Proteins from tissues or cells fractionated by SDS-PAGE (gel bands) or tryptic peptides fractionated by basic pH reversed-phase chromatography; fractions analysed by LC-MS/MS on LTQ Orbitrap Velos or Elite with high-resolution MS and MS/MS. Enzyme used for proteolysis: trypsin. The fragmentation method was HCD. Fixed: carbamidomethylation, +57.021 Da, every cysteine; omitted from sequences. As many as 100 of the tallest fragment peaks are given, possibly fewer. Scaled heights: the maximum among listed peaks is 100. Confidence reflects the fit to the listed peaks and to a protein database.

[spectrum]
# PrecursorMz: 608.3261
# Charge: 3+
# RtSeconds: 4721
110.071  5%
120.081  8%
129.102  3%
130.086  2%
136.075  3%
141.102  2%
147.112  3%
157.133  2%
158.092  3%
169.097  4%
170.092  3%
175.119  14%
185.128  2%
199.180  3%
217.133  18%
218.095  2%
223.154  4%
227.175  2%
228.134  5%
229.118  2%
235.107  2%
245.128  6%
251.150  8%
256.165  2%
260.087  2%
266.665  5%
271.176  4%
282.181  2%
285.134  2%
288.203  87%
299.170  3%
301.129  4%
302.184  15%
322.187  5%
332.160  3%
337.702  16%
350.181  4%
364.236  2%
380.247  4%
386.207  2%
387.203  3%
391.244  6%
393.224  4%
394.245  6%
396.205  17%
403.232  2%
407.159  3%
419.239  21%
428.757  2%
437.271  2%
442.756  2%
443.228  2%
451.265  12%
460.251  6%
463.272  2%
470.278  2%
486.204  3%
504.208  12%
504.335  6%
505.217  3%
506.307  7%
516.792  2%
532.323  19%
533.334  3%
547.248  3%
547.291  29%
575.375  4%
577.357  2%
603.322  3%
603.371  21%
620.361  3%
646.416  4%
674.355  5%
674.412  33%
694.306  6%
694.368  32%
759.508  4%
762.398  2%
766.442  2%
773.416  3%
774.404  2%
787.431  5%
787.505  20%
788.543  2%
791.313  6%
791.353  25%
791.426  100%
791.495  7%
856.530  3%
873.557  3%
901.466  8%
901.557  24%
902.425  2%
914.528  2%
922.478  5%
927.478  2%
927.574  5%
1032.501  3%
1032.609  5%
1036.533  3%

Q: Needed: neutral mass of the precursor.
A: 1821.956 Da = 3 × (m/z − 1.00728).

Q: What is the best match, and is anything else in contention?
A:
  PALHLAALNMPFSGDIR, probability 0.99

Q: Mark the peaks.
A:
- y1, 175.119
- y2, 288.203
- y3, 403.232
- y4, 460.251
- y7 2+, 396.205
- b2, 169.097
- b3, 282.181
- b4, 419.239
- b5, 532.323
- b5 2+, 266.665
- b6 2+, 302.184
- b7 2+, 337.702
- b8 2+, 394.245
- b9 2+, 451.265
- b10 2+, 516.792
- y1-NH3, 158.092
- y2-NH3, 271.176
- y3-NH3, 386.207
- y4-NH3, 443.228
- y7-H2O 2+, 387.203
- y14-H2O 2+, 762.398
- b9-NH3 2+, 442.756
- a2, 141.102
- a4, 391.244
- int AL-CO, 157.133
- int AL, 185.128
- int PF-CO, 217.133
- int LH-CO, 223.154
- int LN, 228.134
- int DI, 229.118
- int FS, 235.107
- int PF, 245.128
- int LH, 251.150
- int LAA, 256.165
- int SGD, 260.087
- int ALN, 299.170
- int ALH, 322.187
- int PFS, 332.160
- int LHL, 364.236
- int HLAA, 393.224
- int FSGD, 407.159
- int PFSGD, 504.208
- immonium H, 110.071
- immonium F, 120.081

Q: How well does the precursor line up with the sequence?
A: Since the calculated m/z is 608.3259, the error works out to +0.3 ppm.